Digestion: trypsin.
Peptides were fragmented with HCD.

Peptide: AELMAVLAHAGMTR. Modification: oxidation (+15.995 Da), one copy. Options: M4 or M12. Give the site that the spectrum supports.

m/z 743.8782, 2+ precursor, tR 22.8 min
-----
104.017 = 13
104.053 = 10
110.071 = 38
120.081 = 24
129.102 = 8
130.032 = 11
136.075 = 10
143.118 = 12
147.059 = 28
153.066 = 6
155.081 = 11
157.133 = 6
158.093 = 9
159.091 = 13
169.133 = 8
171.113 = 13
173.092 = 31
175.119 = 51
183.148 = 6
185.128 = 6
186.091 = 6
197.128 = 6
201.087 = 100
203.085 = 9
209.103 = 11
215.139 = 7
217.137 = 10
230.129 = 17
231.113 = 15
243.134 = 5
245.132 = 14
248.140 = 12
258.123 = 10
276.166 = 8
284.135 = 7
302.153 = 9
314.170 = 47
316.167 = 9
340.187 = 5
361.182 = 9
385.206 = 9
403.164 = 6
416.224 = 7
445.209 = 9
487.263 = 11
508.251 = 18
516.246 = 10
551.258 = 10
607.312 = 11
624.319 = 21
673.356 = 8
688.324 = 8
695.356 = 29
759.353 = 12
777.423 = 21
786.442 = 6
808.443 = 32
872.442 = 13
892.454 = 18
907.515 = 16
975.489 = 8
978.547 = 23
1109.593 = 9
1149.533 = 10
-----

Answer: M12 (AELMAVLAHAGM[Oxidation]TR). Ion(s) b5+ at 516.246, y7+ at 759.353 and y8+ at 872.442: match for M12, no match for M4.

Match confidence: confident
Matched peaks:
- imm M, 104.053
- imm H, 110.071
- y1-NH3+, 158.093
- a2+, 173.092
- y1+, 175.119
- b2+, 201.087
- y2+, 276.166
- internal-MAV, 302.153
- b3+, 314.170
- internal-LMA, 316.167
- y4-CH4SO+, 416.224
- b4+, 445.209
- y5-CH4SO+, 487.263
- b5+, 516.246
- y5+, 551.258
- y6-CH4SO+, 624.319
- y6+, 688.324
- y7-CH4SO+, 695.356
- y7+, 759.353
- y8-CH4SO+, 808.443
- y8+, 872.442
- y9-CH4SO+, 907.515
- y10-CH4SO+, 978.547
- y11-CH4SO+, 1109.593